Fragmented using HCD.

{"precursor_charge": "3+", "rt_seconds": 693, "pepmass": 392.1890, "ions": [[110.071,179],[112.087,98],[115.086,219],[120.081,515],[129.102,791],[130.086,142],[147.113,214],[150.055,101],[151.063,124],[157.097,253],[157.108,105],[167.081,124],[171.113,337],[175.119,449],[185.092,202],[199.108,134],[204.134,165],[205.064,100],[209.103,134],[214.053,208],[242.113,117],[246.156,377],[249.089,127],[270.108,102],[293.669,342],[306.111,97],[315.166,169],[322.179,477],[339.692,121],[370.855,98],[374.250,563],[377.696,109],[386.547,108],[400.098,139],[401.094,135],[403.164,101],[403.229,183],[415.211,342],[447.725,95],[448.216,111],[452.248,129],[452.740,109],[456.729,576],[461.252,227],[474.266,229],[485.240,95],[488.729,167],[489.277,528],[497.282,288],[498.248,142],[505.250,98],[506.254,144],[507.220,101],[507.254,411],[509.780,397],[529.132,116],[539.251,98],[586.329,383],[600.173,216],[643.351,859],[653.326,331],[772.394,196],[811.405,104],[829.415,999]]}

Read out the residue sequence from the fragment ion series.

The neutral mass of the precursor (m/z 392.1890, 3+) is 1173.545 Da.

The y series goes from the C-terminus, and its starting value is water plus a proton (19.018):
y1 175.119: +156.101 = R
y2 246.156: +71.037 = A
y3 374.250: +128.094 = K
y4 489.277: +115.027 = D
y5 586.329: +97.052 = P
y6 643.351: +57.022 = G
y7 772.394: +129.043 = E
y8 829.415: +57.021 = G
What is left from the last y ion to MH+: 345.14 = an unread stretch

Take a proton (1.007) as the start and read the b series from the N-terminus:
b2 199.108: +198.101 = a gap consistent with P + T
b4 403.164: +204.056 = a gap consistent with G + M(+15.99)

The complement of y 829.415 lies 147.04 from b 199.108: M(+15.99)

Partial sequence: [gap 198.101]M[Oxidation]GEGPDKAR.

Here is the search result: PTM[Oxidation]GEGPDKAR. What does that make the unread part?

198.101 Da is PT, whose residues add up to 198.100.
Calculated mass 1173.545 Da; observed 1173.545 Da.

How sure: very strong
Marked peaks: imm. R-17 (112.087); y1-18 (157.108); a2 (171.113); y1 (175.119); b2 (199.108); int M[Oxidation]G (205.064); y2 (246.156); int TM[Oxidation] (249.089); int GPD (270.108); y5(2+) (293.669); int TM[Oxidation]G (306.111); int DKA (315.166); y6(2+) (322.179); precursor-64(3+) (370.855); y3 (374.250); y7-18(2+) (377.696); b4 (403.164); y8(2+) (415.211); y9-64(2+) (456.729); y9(2+) (488.729); y4 (489.277); y10-64(2+) (507.254); y10(2+) (539.251); y5 (586.329); y6 (643.351); y7 (772.394); y8-18 (811.405); y8 (829.415)